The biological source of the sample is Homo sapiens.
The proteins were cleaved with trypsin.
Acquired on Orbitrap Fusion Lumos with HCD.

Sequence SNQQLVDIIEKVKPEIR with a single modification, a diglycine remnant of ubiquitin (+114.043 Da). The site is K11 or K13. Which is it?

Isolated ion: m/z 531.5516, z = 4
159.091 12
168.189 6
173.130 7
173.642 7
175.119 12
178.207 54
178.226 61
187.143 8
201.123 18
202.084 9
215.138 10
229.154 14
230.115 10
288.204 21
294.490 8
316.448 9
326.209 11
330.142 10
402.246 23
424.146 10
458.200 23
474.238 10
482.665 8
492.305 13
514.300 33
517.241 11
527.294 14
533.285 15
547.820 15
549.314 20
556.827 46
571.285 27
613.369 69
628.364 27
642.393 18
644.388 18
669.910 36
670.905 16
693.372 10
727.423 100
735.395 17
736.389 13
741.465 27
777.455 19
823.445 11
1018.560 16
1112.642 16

The residue carrying it is K11: SNQQLVDIIEK(gg)VKPEIR. With the modification on K11 there is a fit to y5 at 642.393 and y6 at 741.465; with it on K13 there is not.

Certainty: near certain
Fragment ions: y1 +R 175.119, y2 +I 288.204, y4 +PE 514.300, y5 +K 642.393, y6 +V 741.465, y7++ +K(gg) 492.305, y8 +E 1112.642, y8++ 556.827, y9++ +I 613.369, y10++ +I 669.910, y11++ +D 727.423, b2 +SN 202.084, b3 +Q 330.142, b4 +Q 458.200, b5 +L 571.285, y8-H2O++ 547.820, p-NH3++++ 527.294